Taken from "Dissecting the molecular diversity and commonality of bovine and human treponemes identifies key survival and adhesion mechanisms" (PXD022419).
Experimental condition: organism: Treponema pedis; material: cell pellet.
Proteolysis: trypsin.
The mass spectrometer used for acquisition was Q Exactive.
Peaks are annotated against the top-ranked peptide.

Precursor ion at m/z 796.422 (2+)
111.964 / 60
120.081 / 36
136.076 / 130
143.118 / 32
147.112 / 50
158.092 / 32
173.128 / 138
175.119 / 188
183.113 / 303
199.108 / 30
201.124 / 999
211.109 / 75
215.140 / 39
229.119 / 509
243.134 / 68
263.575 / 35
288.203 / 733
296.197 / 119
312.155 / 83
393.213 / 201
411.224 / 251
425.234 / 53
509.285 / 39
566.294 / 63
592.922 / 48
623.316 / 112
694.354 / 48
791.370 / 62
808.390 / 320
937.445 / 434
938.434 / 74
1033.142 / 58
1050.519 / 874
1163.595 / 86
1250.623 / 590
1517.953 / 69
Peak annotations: imm. Y (136.076); y1-NH3 (158.092); y1 (175.119); a2 (201.124); b2-H2O (211.109); int LE-CO (215.140); b2 (229.119); int LE (243.134); y2 (288.203); b4-H2O (411.224); y4 (566.294); y5 (623.316); y6 (694.354); y7-NH3 (791.370); y7 (808.390); y8 (937.445); y9 (1050.519); y10 (1163.595); y11 (1250.623)
Best hit: EVISILENAGYDLR (prob. 0.99)
Mods: none
Molecular formula: C70H114N18O24
Theoretical neutral mass: 1590.8253 Da
Explained intensity: 80%
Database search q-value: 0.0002
Order not fixed by the main ion series: E1-V2, Y11-D12